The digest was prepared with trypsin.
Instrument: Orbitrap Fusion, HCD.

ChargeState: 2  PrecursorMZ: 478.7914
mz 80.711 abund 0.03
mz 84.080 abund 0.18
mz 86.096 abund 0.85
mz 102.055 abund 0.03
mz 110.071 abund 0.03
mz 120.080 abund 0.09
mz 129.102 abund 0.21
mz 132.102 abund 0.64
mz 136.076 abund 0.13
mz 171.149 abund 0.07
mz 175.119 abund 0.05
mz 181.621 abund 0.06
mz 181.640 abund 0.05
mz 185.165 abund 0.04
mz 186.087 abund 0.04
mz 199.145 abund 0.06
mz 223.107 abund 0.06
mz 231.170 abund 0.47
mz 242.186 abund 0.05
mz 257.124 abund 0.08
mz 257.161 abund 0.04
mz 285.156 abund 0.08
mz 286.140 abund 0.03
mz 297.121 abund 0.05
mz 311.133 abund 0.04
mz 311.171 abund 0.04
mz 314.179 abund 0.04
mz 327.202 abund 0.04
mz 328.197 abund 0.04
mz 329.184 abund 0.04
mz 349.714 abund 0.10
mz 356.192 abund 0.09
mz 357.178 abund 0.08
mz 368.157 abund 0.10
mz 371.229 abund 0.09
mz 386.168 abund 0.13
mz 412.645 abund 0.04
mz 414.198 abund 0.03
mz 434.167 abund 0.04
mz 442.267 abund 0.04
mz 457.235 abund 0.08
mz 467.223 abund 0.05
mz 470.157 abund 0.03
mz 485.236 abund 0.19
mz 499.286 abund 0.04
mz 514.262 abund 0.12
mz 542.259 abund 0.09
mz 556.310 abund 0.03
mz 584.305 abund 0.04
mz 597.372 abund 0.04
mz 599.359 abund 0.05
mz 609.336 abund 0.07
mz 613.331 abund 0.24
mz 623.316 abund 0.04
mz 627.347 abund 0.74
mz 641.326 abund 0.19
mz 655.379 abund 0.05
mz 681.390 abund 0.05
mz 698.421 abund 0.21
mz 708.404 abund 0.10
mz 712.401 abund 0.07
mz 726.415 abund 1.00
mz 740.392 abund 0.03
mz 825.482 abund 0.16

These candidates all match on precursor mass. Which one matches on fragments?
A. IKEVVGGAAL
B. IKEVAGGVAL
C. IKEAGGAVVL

Selected: C, IKEAGGAVVL. b and y ion matches: 4 for A, 6 for B and 11 for C.

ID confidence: 0.99
Identified fragments:
132.102	y1 +L
231.170	y2 +V
242.186	b2 +IK
371.229	b3 +E
442.267	b4 +A
499.286	b5 +G
556.310	b6 +G
627.347	b7 +A
314.179	b7++
726.415	b8 +V
825.482	b9 +V
609.336	b7-H2O
708.404	b8-H2O
698.421	a8
171.149	internal VV-CO
186.087	internal AGG
199.145	internal VV
257.124	internal AGGA
285.156	internal GGAV
311.171	internal KEA-H2O
327.202	internal GAVV
329.184	internal KEA
84.080	K-NH3 immonium
86.096	L/I immonium
102.055	E immonium